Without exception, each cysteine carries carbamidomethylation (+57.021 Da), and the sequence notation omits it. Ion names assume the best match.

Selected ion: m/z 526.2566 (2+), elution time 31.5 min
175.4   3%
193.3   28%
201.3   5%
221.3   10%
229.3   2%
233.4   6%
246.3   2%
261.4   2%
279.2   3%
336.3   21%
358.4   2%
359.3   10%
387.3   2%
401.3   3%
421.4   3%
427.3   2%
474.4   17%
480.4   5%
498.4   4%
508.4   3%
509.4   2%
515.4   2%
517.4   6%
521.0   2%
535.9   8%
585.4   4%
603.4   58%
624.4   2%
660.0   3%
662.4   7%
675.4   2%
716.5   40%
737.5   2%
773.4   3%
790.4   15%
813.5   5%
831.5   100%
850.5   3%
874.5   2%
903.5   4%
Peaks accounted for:
- 246.3: y(2) +AR
- 359.3: y(3) +L
- 474.4: y(4) +D
- 603.4: y(5) +E
- 716.5: y(6) +I
- 831.5: y(7) +D
- 221.3: b(2) +GY
- 336.3: b(3) +D
- 585.4: y(5)-H2O
- 813.5: y(7)-H2O
- 675.4: b(6)-H2O
- 193.3: a(2)
- 421.4: a(4)
- 517.4: precursor-H2O++
Best candidate: GYDIEDLAR
Est. probability: 99%
Modified residues: none
Calculated mass: 1050.4982 Da
Explained intensity: 76%
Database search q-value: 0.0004
Precursor neutral mass: 1050.499 Da
Stretches of unproven order: G1-Y2, A8-R9

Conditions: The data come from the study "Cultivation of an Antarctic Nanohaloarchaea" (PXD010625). The sample: run type: fraction series; organism: Candidatus Nanohaloarchaeum antarcticus with Halorubrum lacusprofundi (enrichment co-culture); material: cells (whole cell protein extract); extract: SDS-PAGE gel slice, in-gel trypsin digest; fraction: gel slice below 52 kDa. Peptides were produced with trypsin as the protease. Data acquired on Orbitrap Fusion Lumos. Fragment m/z values are accurate only to about 0.5.